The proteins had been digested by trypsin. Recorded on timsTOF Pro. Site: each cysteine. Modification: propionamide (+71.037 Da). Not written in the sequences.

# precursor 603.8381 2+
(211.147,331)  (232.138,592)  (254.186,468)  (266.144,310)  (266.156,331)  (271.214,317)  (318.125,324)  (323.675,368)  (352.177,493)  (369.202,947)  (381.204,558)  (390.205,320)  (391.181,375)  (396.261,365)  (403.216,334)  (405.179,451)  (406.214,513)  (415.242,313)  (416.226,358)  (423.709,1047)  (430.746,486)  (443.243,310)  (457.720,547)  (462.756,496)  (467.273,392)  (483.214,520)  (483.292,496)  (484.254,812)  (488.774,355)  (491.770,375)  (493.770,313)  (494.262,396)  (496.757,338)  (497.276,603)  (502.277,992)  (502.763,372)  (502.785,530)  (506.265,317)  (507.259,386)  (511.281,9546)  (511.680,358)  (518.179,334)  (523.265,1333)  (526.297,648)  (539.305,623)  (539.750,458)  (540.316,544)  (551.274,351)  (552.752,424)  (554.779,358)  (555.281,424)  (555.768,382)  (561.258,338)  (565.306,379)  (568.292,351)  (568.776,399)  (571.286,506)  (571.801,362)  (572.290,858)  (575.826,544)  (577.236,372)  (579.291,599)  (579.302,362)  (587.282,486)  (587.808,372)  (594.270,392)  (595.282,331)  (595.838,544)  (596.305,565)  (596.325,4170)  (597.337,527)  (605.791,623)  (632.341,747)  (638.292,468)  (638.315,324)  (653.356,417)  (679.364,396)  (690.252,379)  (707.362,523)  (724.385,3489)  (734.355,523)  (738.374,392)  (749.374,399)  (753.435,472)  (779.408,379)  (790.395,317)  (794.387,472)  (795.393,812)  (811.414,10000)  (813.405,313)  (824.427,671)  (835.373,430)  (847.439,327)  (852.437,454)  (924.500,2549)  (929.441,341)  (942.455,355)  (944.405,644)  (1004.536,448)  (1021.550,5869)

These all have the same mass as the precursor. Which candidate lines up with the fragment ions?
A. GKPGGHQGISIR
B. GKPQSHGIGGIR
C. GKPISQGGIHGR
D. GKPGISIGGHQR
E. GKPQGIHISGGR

Answer: C
Matches among the b and y ions: 4 for A, 5 for B, 13 for C, 5 for D and 5 for E.

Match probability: 0.99
Peak assignments: 811.414 y8 | 511.281 y10(2+) | 1021.550 y10 | 596.325 y6 | 724.385 y7 | 924.500 y9 | 502.277 y10-H2O(2+) | 369.202 y3 | 539.305 y5 | 232.138 y2 | 707.362 y7-NH3 | 406.214 y8(2+) | 462.756 y9(2+) | 483.292 b5 | 352.177 y3-NH3 | 794.387 y8-NH3 | 1004.536 y10-NH3 | 502.763 y10-NH3(2+) | 396.261 b4 | 579.302 y6-NH3